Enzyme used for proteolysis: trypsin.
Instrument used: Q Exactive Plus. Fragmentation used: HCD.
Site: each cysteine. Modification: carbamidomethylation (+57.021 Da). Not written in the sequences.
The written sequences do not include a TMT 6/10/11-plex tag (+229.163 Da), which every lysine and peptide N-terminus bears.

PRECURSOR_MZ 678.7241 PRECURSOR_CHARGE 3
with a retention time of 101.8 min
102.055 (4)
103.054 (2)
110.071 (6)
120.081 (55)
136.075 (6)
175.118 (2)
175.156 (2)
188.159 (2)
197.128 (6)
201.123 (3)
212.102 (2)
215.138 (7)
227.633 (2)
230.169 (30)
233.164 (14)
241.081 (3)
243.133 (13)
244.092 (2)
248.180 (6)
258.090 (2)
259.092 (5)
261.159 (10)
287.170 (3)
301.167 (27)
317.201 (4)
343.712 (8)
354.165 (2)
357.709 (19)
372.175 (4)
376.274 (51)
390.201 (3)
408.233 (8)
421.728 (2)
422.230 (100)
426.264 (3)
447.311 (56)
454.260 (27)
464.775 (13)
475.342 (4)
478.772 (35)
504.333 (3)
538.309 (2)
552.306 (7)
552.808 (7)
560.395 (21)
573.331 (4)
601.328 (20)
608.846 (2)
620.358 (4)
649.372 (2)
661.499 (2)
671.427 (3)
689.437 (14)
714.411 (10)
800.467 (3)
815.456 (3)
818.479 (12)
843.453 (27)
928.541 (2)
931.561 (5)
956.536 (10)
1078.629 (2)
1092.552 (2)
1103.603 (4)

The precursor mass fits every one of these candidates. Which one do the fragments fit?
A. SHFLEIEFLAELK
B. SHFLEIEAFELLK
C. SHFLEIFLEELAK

Candidate C: SHFLEIFLEELAK. Matches among the b and y ions: 14 for A, 13 for B and 21 for C.

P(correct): 99%
Matched peaks: immonium E (102.055), immonium H (110.071), immonium F (120.081), int(LE-CO) (215.138), b2²⁺ (227.633), intact tag (230.169), int(FL-CO) (233.164), int(EE-H2O) (241.081), int(LE) (243.133), int(EE) (259.092), int(FL) (261.159), b3²⁺ (301.167), b1 (317.201), int(LEE-H2O) (354.165), b4²⁺ (357.709), int(LEE) (372.175), y1 (376.274), int(FLE) (390.201), b5²⁺ (422.230), a2 (426.264), y2 (447.311), b2 (454.260), b6²⁺ (478.772), b7²⁺ (552.306), b7²⁺ iso1 (552.808), y3 (560.395), a3 (573.331), b3 (601.328), b8²⁺ (608.846), y4-H2O (671.427), y4 (689.437), b4 (714.411), y5-H2O (800.467), a5 (815.456), y5 (818.479), b5 (843.453), a6 (928.541), y6 (931.561), b6 (956.536), y7 (1078.629), b7 (1103.603)